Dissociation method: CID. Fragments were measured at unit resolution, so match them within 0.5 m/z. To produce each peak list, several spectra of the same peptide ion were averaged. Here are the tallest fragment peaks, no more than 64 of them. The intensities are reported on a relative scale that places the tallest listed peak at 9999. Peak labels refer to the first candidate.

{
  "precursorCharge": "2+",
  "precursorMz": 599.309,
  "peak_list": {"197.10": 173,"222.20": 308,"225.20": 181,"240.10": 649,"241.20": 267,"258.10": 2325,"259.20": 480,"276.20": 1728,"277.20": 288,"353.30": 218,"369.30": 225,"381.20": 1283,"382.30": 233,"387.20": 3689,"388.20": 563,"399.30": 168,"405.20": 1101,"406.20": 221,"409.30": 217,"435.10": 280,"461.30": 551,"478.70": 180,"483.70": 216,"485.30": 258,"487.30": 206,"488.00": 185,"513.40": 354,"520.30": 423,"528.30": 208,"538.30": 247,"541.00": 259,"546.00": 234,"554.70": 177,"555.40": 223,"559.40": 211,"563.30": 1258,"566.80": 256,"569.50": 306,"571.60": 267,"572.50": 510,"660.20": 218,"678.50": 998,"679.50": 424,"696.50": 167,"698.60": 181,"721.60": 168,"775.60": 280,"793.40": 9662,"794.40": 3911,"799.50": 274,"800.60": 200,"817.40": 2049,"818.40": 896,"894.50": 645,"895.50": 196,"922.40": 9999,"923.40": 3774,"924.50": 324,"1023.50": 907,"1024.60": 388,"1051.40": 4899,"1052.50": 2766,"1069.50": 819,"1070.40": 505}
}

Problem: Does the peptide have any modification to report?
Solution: Yes; cyclisation to pyroglutamate on Q1.

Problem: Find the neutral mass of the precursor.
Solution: Subtract 1.00728 from the m/z and multiply the result by 2: 1196.603 Da.

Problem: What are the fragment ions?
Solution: 276.20 -> y2 | 405.20 -> y3 | 520.30 -> y4 | 817.40 -> y7 | 409.30 -> y7^2+ | 487.30 -> y8^2+ | 381.20 -> b3 | 678.50 -> b6 | 793.40 -> b7 | 922.40 -> b8 | 1051.40 -> b9 | 258.10 -> y2-H2O | 387.20 -> y3-H2O | 1069.50 -> y9-NH3 | 461.30 -> b4-NH3 | 197.10 -> a2 | 353.30 -> a3 | 563.30 -> a5 | 894.50 -> a8 | 1023.50 -> a9 | 382.30 -> b3 isotope | 406.20 -> y3 isotope | 679.50 -> b6 isotope | 794.40 -> b7 isotope | 818.40 -> y7 isotope | 923.40 -> b8 isotope | 1052.50 -> b9 isotope | 1070.40 -> y9-NH3 isotope

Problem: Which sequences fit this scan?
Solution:
1. Q[-17.0265]IRPLSDEEK (99%)